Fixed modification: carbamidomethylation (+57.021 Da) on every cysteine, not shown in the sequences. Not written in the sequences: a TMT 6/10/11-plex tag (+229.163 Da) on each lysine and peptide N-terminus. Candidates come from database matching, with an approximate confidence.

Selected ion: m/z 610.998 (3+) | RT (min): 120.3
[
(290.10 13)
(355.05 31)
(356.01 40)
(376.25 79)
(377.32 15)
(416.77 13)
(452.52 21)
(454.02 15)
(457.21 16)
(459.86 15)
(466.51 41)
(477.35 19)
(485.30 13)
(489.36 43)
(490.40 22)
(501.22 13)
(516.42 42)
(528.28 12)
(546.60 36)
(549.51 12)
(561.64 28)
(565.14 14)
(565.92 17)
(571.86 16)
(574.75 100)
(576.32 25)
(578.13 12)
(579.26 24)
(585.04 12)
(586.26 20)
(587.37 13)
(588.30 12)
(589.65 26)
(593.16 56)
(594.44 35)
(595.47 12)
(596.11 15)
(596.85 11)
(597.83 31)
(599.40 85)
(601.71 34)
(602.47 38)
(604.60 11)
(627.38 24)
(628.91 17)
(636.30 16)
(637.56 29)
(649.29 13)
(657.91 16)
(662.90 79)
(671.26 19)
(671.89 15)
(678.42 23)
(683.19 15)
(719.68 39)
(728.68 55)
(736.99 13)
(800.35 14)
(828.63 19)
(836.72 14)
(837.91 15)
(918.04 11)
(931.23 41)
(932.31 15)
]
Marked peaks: 376.25 y1 +K, 477.35 y2 +T, 800.35 y4 +YC, 457.21 y5++ +L, 459.86 b6++, 516.42 b7++ +L, 597.83 b8++ +Y, 728.68 b10++ +CT
Interpretation: M(+15.99)AEDLILYCTK (90%)
Calculated monoisotopic mass: 1829.9673 Da; Intensity explained: 16%; Cleavages seen: 5 of 10; Source protein: Argininosuccinate lyase (ASL, P04424); Location: 256-266; Protein's organism: Homo sapiens; Order taken from the database: M1-I6

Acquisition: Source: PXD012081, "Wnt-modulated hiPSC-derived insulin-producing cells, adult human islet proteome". Source organism: Homo sapiens. Digested with trypsin. Note that the data were acquired on Orbitrap Fusion with CID fragmentation. The fragment scans are low resolution (about ±0.5 m/z).